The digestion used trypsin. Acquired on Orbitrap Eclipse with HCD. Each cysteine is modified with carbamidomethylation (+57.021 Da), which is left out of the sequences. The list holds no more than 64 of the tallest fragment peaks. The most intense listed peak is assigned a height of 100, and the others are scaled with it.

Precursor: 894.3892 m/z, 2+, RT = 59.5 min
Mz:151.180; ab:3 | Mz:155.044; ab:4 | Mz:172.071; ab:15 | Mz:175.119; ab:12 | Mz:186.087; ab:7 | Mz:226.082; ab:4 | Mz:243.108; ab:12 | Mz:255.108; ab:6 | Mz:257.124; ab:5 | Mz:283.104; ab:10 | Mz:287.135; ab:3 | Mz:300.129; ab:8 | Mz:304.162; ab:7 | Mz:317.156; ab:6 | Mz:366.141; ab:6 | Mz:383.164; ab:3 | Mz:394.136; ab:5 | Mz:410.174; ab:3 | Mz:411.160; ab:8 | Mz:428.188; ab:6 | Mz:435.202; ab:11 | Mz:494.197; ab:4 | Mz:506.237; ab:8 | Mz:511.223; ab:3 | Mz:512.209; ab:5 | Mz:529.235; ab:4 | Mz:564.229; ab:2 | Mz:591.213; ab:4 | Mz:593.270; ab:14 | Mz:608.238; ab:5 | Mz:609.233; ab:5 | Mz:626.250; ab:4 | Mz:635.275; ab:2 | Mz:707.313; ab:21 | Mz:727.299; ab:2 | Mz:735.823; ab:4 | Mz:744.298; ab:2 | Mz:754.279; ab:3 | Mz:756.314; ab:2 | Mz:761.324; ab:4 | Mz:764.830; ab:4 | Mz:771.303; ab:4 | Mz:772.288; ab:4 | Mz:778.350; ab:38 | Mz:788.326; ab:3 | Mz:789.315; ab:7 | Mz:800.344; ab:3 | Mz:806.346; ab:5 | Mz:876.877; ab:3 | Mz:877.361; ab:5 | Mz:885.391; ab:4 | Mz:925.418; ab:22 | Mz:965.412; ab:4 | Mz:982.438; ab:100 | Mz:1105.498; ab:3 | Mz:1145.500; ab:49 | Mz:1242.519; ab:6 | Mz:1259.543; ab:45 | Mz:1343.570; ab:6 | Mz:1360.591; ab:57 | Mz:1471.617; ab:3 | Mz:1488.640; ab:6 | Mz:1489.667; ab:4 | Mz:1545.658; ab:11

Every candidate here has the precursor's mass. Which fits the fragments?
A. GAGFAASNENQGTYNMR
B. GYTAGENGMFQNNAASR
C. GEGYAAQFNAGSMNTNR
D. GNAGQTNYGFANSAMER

(D)

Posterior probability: 0.99
Peak annotations: y9 (982.438); y12 (1360.591); y10 (1145.500); y11 (1259.543); y7 (778.350); y8 (925.418); y6 (707.313); b2 (172.071); y5 (593.270); y1 (175.119); b3 (243.108); y14 (1545.658); y3 (435.202); b4-NH3 (283.104); b4 (300.129); b5-NH3 (411.160); y4 (506.237); internal NA (186.087); b8-NH3 (789.315); y2 (304.162); y13 (1488.640); y12-NH3 (1343.570); y11-NH3 (1242.519); b5 (428.188); b6-NH3 (512.209); b8 (806.346); internal AGQ (257.124); b2-NH3 (155.044); b6 (529.235); b7-NH3 (626.250); y9-NH3 (965.412); b3-NH3 (226.082); y14-NH3++ (764.830); p-H2O++ (885.391); y13-H2O++ (735.823); y7-NH3 (761.324); y13-NH3 (1471.617); y15-NH3++ (800.344); b8-H2O (788.326); b6-H2O (511.223); y2-NH3 (287.135); b5-H2O (410.174)